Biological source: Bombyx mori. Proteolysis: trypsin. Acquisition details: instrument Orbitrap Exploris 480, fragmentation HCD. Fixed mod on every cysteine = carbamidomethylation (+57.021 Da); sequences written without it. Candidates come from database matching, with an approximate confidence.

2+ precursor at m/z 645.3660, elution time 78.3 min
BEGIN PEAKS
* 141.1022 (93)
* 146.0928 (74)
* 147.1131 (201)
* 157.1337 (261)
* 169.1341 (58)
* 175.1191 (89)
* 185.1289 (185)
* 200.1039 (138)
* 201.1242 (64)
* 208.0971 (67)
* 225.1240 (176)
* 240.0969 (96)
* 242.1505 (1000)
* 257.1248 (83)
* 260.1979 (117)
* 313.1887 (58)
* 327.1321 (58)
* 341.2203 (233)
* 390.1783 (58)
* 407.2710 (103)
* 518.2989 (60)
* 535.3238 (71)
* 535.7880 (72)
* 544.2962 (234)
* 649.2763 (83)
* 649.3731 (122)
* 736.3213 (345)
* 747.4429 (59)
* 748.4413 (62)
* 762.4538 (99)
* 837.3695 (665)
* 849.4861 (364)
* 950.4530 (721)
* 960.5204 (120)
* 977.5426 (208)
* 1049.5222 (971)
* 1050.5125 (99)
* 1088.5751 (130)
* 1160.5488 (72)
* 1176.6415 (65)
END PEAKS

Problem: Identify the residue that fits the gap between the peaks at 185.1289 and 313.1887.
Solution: Measured gap 128.0598 versus residue mass 128.0586: a match to glutamine (Q).

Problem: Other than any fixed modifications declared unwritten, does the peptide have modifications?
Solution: No modifications to list.

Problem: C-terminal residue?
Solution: Residue: lysine (K).

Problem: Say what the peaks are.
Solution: 147.1131 is y1 +K, 260.1979 is y2 +L, 407.2710 is y3 +F, 535.3238 is y4 +Q, 649.3731 is y5 +N, 762.4538 is y6 +L, 849.4861 is y7 +S, 977.5426 is y8 +Q, 1176.6415 is y10 +AQ, 185.1289 is b2 +LA, 313.1887 is b3 +Q, 518.2989 is y4-NH3, 960.5204 is y8-NH3, 1088.5751 is y9-NH3, 544.2962 is y9-H2O²⁺, 157.1337 is a2, 390.1783 is internal NQF

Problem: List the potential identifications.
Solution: LAQQSLNQFLK - firm, 99%
Apparently also in the isolation window: LQVLTSGWACR/2 at m/z 645.84, with 175.1191 is y1, 242.1505 is b2, 341.2203 is b3, 736.3213 is y6, 837.3695 is y7, 950.4530 is y8, 1049.5222 is y9